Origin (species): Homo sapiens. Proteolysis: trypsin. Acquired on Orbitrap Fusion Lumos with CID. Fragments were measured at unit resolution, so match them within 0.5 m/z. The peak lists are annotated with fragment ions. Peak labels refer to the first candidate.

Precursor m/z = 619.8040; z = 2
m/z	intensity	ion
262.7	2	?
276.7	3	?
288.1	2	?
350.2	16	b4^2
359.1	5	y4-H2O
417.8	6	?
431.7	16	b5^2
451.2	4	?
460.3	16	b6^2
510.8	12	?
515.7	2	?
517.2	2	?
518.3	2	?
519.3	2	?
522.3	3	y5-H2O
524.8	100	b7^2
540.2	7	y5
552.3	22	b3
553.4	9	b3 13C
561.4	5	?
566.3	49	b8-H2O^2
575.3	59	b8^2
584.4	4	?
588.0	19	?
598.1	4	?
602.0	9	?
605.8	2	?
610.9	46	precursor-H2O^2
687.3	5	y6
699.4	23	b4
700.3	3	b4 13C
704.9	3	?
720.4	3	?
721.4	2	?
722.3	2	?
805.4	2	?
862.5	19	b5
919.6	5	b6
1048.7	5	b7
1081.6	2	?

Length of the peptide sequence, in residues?
Residue count: 9.

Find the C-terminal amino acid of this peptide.
A (alanine).

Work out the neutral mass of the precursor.
Result 1237.593 Da; calc: (m/z − 1.00728) × 2.

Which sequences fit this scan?
(tmt)-QGHFYGETA (confidence 0.99)

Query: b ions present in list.
b3, b4, b5, b6, b7 and b8.

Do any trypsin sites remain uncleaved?
It has none.